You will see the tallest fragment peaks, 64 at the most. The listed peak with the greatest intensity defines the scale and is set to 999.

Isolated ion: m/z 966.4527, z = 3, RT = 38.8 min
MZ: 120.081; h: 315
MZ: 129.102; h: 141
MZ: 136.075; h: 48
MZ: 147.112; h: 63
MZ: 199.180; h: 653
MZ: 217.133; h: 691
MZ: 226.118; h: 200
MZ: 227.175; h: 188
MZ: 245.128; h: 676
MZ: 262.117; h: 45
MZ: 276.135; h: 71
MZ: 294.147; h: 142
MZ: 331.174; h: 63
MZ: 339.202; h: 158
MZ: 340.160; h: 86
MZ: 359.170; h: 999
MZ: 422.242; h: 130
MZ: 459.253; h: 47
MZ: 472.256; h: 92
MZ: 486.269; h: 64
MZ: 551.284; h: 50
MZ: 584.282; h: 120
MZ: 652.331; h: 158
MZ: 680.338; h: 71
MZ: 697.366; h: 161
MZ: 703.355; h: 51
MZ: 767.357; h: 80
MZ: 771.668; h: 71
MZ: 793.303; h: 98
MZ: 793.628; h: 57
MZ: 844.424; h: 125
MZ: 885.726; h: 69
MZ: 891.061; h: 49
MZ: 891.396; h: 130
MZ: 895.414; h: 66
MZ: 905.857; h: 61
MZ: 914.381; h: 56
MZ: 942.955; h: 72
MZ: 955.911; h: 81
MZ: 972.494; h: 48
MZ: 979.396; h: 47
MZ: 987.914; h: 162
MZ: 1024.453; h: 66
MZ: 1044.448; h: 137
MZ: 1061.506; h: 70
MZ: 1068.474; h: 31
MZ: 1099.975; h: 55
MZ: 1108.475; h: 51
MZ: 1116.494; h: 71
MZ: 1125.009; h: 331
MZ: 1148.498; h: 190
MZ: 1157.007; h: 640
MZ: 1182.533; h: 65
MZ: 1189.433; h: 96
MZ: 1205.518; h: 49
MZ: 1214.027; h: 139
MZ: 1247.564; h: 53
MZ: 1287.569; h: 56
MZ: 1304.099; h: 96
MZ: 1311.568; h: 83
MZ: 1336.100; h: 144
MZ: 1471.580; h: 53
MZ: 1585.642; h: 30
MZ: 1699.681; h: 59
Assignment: LLPFNPQLFQNNC(cam)GETEQDTEKM(ox)K
Reliability: 0.99
Mods: carbamidomethylation on C13 and oxidation on M23
Molecular formula: C124H193N33O43S2
From protein: Endonuclease domain-containing 1 protein (ENDOD1, O94919)
Assigned peaks: 120.081 is immonium F; 129.102 is y1-H2O; 147.112 is y1; 199.180 is a2; 217.133 is int. PF-CO; 226.118 is int. PQ; 227.175 is b2; 245.128 is int. PF; 262.117 is int. FN; 276.135 is y2-H2O; 294.147 is y2; 339.202 is int. PQL; 340.160 is int. NPQ; 359.170 is int. PFN; 422.242 is y3; 472.256 is int. LPFN; 486.269 is int. PQLF; 551.284 is y4; 584.282 is int. PFNPQ; 652.331 is y5; 697.366 is int. PFNPQL; 703.355 is y6-CH4SO; 767.357 is y6; 891.061 is y22^3; 891.396 is y22^3 iso1; 895.414 is y7; 905.857 is y15-NH3^2; 914.381 is y15^2; 955.911 is y16-CH4SO^2; 979.396 is y16-NH3^2; 987.914 is y16^2; 1024.453 is y8; 1044.448 is y17^2; 1061.506 is y9-CH4SO; 1099.975 is y18-NH3^2; 1108.475 is y18^2; 1125.009 is y19-CH4SO^2; 1148.498 is y19-NH3^2; 1157.007 is y19^2; 1205.518 is y20-NH3^2; 1214.027 is y20^2; 1247.564 is y11-CH4SO; 1287.569 is y21^2; 1311.568 is y11; 1585.642 is y13; 1699.681 is y14

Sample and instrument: The sample was obtained from Homo sapiens. MS/MS fragmentation: HCD.